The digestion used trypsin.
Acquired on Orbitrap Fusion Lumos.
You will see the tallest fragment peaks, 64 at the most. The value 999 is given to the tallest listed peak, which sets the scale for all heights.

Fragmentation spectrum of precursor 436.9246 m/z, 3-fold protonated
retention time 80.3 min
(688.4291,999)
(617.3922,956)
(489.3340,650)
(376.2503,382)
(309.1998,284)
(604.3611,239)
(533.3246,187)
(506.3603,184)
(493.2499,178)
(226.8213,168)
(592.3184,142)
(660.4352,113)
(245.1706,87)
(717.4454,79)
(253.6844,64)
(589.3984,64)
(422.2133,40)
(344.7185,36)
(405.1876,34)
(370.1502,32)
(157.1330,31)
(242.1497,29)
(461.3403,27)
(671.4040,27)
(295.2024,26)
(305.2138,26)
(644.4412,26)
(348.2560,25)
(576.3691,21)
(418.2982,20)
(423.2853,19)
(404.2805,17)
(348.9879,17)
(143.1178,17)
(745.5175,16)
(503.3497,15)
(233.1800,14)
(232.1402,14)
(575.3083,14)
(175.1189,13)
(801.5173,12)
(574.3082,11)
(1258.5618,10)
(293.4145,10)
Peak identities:
m/z 175.1189: y1
m/z 232.1402: y2
m/z 305.2138: cleaved tag
m/z 405.1876: y3-17
m/z 418.2982: b1
m/z 422.2133: y3
m/z 493.2499: y4
m/z 533.3246: b2
m/z 576.3691: a3
m/z 592.3184: y5
m/z 604.3611: b3
m/z 717.4454: b4
Suggested sequence: (+304.21)-LDAIVAW(+3.99)GR (90%)
PTMs: a TMTpro tag on the N-terminus and oxidation to kynurenine on W7
Monoisotopic mass: 1307.7522 Da
Share of listed intensity explained: 18%
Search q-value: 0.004
Source protein: NADH-quinone oxidoreductase subunit B (nuoB, Q6MIR4)
Location: 34-42
Observed mass: 1307.752 Da
Order not shown by the fragments: none